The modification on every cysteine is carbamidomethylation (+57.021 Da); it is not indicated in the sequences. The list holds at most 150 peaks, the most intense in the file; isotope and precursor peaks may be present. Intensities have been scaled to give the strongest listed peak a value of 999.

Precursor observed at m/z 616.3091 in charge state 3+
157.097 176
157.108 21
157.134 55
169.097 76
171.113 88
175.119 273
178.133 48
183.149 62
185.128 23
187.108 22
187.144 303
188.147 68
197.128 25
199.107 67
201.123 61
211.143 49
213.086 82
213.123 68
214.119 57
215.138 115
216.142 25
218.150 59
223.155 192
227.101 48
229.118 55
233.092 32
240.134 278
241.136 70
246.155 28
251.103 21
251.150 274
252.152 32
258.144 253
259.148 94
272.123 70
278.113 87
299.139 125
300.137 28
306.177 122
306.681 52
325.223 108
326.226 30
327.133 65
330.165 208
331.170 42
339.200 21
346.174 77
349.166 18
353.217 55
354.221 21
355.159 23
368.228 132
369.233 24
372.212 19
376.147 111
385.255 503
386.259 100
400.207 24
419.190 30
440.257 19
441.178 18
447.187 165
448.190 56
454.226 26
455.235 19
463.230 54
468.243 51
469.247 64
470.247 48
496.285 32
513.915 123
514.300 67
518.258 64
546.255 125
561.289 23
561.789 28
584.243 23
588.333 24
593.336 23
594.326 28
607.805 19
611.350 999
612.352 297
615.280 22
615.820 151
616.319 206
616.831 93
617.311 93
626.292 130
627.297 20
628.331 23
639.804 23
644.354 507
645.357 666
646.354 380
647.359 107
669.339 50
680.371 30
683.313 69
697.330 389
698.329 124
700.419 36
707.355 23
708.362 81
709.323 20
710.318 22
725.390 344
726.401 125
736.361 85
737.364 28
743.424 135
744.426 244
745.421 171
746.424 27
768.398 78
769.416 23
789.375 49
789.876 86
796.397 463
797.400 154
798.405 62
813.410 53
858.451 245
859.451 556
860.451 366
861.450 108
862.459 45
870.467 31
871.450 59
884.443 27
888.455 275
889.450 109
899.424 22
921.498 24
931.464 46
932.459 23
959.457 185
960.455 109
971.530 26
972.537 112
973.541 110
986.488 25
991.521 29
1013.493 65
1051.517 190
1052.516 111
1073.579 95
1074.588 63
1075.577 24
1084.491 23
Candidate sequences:
1. HLPDYAVYYNPEPLR (confidence 99%)
Modifications: none
Matched intensity: 41%
Cleavages seen: 11 of 14
What each peak is:
175.12,y1
385.26,y3
514.30,y4
611.35,y5
306.18,y5^2
725.39,y6
888.46,y7
1051.52,y8
251.15,b2
463.23,b4
626.29,b5
697.33,b6
349.17,b6^2
796.40,b7
959.46,b8
157.11,y1-18
368.23,y3-17
496.29,y4-18
593.34,y5-18
594.33,y5-17
708.36,y6-17
789.88,y13-18^2
223.16,a2
669.34,a6
768.40,a7
931.46,a8
376.15,int PDY
441.18,int YYN
447.19,int PDYA
546.26,int PDYAV
252.15,b2 13C
306.68,y5^2 13C
369.23,y3-17 13C
386.26,y3 13C
448.19,int PDYA 13C
612.35,y5 13C
627.30,b5 13C
698.33,b6 13C
797.40,b7 13C
798.41,b7 13C2
960.46,b8 13C
1052.52,y8 13C
Probable co-eluting peptide: GVTIDVPAMVAR [z=2] - b2 157.10, y2 246.16, b3 258.14, y6 644.35, y7 743.42, y8 858.45, y9 971.53

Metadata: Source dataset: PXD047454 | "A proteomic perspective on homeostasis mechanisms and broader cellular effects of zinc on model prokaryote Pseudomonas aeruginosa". Species sampled: Pseudomonas aeruginosa PAO1. The proteins had been digested by trypsin. Mass spectrometer: Q Exactive.